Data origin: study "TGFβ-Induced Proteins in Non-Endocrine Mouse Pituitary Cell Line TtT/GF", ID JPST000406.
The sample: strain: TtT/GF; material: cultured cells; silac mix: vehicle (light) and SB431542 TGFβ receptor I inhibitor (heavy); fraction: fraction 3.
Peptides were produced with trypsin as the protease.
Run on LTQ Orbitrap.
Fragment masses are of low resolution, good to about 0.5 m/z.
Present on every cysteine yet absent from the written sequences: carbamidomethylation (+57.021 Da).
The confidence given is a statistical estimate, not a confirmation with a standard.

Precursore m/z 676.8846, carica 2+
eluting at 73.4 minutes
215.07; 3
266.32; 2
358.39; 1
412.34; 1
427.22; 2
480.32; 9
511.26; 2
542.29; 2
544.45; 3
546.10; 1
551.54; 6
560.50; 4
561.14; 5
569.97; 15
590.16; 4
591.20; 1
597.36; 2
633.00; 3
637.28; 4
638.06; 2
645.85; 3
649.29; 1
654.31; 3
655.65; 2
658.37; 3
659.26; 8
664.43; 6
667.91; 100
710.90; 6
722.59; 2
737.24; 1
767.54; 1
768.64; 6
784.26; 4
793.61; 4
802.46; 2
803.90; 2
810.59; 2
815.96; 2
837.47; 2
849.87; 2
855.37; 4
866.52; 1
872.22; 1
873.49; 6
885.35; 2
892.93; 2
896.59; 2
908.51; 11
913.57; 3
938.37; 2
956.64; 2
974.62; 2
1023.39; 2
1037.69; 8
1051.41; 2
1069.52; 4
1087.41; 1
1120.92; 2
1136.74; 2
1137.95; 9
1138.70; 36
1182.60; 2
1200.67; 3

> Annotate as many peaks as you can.
480.32 y4 | 551.54 y5 +A | 664.43 y6 +I | 793.61 y7 +E | 908.51 y8 +D | 1037.69 y9 +E | 1138.70 y10 +T | 569.97 y10++ | 215.07 b2 +TL | 560.50 b5 +TED | 802.46 b7 +EI | 873.49 b8 +A | 1200.67 b11 +TIL | 427.22 b4-H2O | 542.29 b5-H2O | 855.37 b8-H2O | 1069.52 b10-H2O | 1182.60 b11-H2O | 667.91 p-H2O++

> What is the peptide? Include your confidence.
TLTEDEIATILK[Label:13C(6)]
Reliability: near certain